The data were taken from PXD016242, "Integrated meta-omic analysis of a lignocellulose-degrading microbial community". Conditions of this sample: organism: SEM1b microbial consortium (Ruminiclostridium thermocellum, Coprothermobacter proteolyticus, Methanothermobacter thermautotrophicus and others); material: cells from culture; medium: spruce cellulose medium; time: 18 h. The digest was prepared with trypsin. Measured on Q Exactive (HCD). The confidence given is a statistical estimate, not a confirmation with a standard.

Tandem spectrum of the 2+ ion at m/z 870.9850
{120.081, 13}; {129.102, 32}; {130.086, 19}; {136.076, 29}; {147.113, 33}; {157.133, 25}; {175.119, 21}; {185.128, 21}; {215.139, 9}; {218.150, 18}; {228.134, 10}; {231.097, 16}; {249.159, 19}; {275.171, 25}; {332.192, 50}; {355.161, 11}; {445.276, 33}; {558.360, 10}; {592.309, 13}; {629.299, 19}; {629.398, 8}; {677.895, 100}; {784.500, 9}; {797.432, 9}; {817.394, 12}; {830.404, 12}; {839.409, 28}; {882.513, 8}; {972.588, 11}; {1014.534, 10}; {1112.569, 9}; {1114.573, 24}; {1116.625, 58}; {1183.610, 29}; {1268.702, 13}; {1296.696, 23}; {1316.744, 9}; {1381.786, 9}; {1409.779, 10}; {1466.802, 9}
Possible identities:
1. ALSN[Deamidated]PERPFVAILGGAK | very likely, 95%
PTMs: deamidation on N4 | Elemental formula: C79H129N21O23 | Calculated monoisotopic mass: 1739.9570 Da | Precursor error: -0.9 ppm | Backbone bonds with an ion: 10 of 16 | Protein: Phosphoglycerate kinase (pgk, A3DBQ0) | Protein positions: 185-201 | Organism: Acetivibrio thermocellus
Explained peaks:
{120.081, 13} = immonium F; {129.102, 32} = y1-H2O; {130.086, 19} = y1-NH3; {136.076, 29} = ?; {147.113, 33} = y1; {157.133, 25} = a2; {175.119, 21} = ?; {185.128, 21} = b2; {215.139, 9} = ?; {218.150, 18} = y2; {228.134, 10} = int LGG; {231.097, 16} = ?; {249.159, 19} = ?; {275.171, 25} = y3; {332.192, 50} = y4; {355.161, 11} = ?; {445.276, 33} = y5; {558.360, 10} = y6; {592.309, 13} = b11^2+; {629.299, 19} = ?; {629.398, 8} = y7; {677.895, 100} = y13^2+; {784.500, 9} = ?; {797.432, 9} = ?; {817.394, 12} = ?; {830.404, 12} = ?; {839.409, 28} = ?; {882.513, 8} = ?; {972.588, 11} = y10; {1014.534, 10} = ?; {1112.569, 9} = b10; {1114.573, 24} = ?; {1116.625, 58} = ?; {1183.610, 29} = b11; {1268.702, 13} = a12; {1296.696, 23} = b12; {1316.744, 9} = ?; {1381.786, 9} = a13; {1409.779, 10} = b13; {1466.802, 9} = b14